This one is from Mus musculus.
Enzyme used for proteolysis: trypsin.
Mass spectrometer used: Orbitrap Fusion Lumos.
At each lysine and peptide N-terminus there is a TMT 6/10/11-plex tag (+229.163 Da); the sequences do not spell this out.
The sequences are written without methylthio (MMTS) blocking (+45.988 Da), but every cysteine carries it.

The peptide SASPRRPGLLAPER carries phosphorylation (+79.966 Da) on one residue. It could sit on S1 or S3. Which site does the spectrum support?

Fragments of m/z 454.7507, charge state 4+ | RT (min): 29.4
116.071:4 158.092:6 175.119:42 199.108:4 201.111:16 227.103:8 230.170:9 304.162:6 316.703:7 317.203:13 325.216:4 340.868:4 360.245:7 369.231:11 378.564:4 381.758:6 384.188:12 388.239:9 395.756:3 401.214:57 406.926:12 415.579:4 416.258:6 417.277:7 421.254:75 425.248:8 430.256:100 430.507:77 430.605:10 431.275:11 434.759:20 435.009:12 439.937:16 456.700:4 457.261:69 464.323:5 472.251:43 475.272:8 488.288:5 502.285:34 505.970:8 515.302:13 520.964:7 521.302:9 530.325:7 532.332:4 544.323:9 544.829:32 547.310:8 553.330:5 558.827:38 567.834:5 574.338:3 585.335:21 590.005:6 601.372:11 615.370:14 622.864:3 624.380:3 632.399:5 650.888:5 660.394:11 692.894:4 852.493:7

A fit to b1+ at 317.203 and b2+ at 388.239 is obtained with S3 and not with S1. Assigned site S3: SAS(+79.97)PRRPGLLAPER.

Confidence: very high, 99%
Marked peaks:
y1+ 175.119
y2+ 304.162
y3+ 401.214
y3++ 201.111
y4+ 472.251
y5+ 585.335
y8+ 852.493
y11+++ 421.254
b1+ 317.203
b2+ 388.239
y1-NH3+ 158.092
y3-NH3+ 384.188
y10-NH3++ 574.338
y11-NH3++ 622.864
b3-H3PO4+ 457.261
a2+ 360.245
precursor-H3PO4++++ 430.256
internal-PE-CO 199.108
internal-PE 227.103
tag ion 230.170
precursor-H3PO4++++ 13C 430.507